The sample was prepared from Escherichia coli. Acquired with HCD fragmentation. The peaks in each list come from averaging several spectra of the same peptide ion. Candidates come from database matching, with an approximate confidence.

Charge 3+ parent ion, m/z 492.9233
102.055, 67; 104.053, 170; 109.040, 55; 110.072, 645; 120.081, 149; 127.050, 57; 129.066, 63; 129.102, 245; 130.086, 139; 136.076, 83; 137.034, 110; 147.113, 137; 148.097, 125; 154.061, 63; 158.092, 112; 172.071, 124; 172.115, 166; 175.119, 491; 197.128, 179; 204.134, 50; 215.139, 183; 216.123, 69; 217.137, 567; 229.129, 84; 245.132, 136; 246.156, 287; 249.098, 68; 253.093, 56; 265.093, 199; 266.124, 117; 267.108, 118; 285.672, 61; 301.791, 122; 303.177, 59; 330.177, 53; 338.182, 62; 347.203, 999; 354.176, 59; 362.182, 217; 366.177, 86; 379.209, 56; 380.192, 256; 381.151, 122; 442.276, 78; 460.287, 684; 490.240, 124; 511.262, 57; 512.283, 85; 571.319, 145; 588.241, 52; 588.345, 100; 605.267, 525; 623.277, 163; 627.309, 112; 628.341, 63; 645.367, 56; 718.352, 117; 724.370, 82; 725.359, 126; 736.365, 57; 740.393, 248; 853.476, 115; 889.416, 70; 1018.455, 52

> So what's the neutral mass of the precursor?
1475.748 Da, from (m/z − 1.00728) × 3.

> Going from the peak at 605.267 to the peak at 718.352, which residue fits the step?
That is a gap of 113.085, so it matches leucine or isoleucine (L/I) (residue mass 113.084).

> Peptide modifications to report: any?
Yes, it has cyclisation to pyroglutamate on E1.

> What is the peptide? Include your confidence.
E[Glu->pyro-Glu]IHQDLNGQLTAR
Assignment confidence: 99%

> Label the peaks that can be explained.
347.203,y3
460.287,y4
110.072,H immonium
605.267,b5
175.119,y1
246.156,y2
362.182,b3
215.139,int. LT
197.128,a2
571.319,y5-NH3
172.071,int. NG
490.240,b4
381.151,int. HQD
266.124,int. HQ
718.352,b6
158.092,y1-NH3
588.345,y5
229.129,y2-NH3
442.276,y4-H2O
889.416,b8
628.341,y6-NH3
285.672,y5-H2O(2+)
379.209,int. IHQ
645.367,y6
330.177,y3-NH3
588.241,b5-NH3